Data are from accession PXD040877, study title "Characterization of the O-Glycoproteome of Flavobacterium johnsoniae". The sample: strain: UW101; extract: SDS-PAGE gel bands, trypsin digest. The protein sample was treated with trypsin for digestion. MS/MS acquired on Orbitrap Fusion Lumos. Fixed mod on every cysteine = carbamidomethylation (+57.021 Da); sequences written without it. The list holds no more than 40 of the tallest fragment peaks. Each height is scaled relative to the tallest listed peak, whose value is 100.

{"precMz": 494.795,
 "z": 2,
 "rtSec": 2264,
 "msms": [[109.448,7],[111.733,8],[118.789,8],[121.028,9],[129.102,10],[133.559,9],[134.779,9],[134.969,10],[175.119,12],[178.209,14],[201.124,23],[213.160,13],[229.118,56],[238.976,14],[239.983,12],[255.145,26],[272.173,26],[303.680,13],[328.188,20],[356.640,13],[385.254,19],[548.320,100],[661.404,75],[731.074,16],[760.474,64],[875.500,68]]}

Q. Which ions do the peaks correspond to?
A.
m/z 175.119: y1
m/z 661.404: y5
m/z 760.474: y6
m/z 875.500: y7
m/z 229.118: b2
m/z 328.188: b3
m/z 201.124: a2

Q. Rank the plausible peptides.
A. {"IDVPYLLR": "very strong, 98%"}

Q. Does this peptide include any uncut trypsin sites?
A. None were missed.

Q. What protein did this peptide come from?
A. Ferrochelatase (hemH, A5FLE0), residues 34 to 41.

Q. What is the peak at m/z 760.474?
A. m/z 760.474 = y6; the last 6 residues (VPYLLR), charge 1+.